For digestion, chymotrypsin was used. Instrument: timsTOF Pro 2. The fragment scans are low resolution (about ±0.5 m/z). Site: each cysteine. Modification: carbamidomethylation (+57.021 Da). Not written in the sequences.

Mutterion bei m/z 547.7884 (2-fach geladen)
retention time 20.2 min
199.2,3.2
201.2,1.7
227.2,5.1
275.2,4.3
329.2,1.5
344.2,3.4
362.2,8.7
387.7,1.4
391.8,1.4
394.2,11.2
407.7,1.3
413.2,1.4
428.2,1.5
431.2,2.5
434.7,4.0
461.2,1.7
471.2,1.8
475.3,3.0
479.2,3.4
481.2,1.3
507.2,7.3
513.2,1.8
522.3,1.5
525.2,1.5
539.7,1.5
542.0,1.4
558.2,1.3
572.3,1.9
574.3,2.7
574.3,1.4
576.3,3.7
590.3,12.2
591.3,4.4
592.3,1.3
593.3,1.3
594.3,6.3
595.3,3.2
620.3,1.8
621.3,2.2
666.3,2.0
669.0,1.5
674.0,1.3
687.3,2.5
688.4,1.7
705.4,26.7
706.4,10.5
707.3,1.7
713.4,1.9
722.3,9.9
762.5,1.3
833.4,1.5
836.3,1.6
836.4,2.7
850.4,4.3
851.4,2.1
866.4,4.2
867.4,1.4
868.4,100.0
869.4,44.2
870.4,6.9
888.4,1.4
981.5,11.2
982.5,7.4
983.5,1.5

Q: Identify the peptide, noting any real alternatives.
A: IIYDDLSKQ [99%]

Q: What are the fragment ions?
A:
y7	868.4
y7 iso1	869.4
y6	705.4
y5	590.3
y8	981.5
y6 iso1	706.4
y3 or a3	362.2
y8 iso1	982.5
b2	227.2
y5 iso1	591.3
y2	275.2
y7-H2O	850.4
y7++	434.7
a2	199.2
y4	475.3
y6-H2O	687.3